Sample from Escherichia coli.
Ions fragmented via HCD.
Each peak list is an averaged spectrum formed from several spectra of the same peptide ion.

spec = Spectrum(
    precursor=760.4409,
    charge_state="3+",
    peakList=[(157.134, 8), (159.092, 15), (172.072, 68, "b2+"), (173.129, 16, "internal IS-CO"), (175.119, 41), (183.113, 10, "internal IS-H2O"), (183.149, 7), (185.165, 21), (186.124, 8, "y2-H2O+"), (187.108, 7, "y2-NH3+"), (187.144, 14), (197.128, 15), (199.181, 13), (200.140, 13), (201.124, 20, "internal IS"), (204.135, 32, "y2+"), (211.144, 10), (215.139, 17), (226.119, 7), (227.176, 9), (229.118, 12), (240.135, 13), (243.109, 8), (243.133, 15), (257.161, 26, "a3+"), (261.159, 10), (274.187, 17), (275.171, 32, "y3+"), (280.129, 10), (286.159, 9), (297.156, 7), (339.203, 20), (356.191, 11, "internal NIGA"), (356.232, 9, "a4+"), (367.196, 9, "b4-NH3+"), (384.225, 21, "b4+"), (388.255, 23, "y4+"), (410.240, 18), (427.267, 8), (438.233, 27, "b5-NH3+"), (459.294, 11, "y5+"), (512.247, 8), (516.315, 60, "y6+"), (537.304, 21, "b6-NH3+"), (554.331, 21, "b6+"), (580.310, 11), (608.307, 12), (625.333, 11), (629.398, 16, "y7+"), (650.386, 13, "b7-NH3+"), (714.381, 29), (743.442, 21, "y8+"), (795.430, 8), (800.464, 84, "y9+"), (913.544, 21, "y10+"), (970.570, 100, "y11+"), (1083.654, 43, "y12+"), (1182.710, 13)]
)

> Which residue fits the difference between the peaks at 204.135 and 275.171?
The gap is 71.036, which matches alanine (A), residue mass 71.037.

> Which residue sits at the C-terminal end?
Lysine, written K.

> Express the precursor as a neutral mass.
2278.301 Da, the result of (m/z minus 1.00728) times 3.

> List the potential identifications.
GNLVAVISNGTAVLGLGNIGALAGK
Match confidence: 0.99